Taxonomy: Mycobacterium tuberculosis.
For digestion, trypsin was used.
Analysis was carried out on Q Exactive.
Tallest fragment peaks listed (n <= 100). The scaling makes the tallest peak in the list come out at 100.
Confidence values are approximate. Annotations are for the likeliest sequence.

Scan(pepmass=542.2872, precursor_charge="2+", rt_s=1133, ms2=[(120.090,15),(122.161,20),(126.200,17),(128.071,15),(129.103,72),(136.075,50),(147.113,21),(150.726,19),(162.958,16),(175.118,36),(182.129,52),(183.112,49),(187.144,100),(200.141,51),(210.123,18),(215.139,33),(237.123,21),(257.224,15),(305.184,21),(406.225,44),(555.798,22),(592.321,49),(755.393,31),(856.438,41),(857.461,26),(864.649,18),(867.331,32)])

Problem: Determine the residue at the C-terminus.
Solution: Lysine (K)

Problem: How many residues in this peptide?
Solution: Its length is 10 residues.

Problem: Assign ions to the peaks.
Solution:
- 147.113: y1
- 305.184: y3
- 406.225: y4
- 592.321: y6
- 755.393: y7
- 856.438: y8
- 129.103: y1-H2O
- 210.123: b2-H2O
- 200.141: a2
- 136.075: imm(Y)

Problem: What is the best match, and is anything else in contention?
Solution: QVTYSVTGTK, 99%

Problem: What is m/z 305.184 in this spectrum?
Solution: Assignment for m/z 305.184: y3, i.e. the last 3 residues (GTK), charge 1+.